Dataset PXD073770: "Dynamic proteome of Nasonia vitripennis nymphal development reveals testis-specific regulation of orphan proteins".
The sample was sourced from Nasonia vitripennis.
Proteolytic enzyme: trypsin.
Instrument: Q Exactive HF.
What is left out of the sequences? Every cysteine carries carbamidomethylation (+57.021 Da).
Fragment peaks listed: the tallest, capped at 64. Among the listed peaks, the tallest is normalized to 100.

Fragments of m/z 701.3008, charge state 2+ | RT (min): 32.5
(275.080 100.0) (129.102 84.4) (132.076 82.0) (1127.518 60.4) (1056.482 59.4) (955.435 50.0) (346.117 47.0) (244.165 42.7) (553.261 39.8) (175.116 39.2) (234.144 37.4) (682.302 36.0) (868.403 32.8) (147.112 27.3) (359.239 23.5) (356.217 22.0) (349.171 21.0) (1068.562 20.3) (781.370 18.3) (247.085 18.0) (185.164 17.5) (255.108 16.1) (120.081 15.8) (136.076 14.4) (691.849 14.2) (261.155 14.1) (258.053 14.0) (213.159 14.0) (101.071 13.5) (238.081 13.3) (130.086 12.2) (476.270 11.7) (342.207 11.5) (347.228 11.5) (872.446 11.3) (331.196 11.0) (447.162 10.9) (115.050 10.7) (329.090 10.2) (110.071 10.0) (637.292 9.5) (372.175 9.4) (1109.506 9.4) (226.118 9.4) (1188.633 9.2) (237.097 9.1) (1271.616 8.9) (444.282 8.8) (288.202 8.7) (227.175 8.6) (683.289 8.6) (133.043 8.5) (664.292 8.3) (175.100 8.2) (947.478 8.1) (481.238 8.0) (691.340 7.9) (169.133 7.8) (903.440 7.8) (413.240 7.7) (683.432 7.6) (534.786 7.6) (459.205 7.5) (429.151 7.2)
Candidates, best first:
* NCATSSVEGFDSK (0.99)
Explained intensity: 55%
Bond coverage: 10 of 12
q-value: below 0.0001
Organism: Nasonia vitripennis
Measured neutral mass: 1400.587 Da
Peak labels: 147.11 y1, 234.14 y2, 349.17 y3, 553.26 y5, 682.30 y6, 781.37 y7, 868.40 y8, 955.44 y9, 1056.48 y10, 1127.52 y11, 275.08 b2, 346.12 b3, 447.16 b4, 129.10 y1-18, 130.09 y1-17, 664.29 y6-18, 1109.51 y11-18, 258.05 b2-17, 329.09 b3-17, 429.15 b4-18, 247.09 a2, 120.08 immonium F, 133.04 immonium C(cam)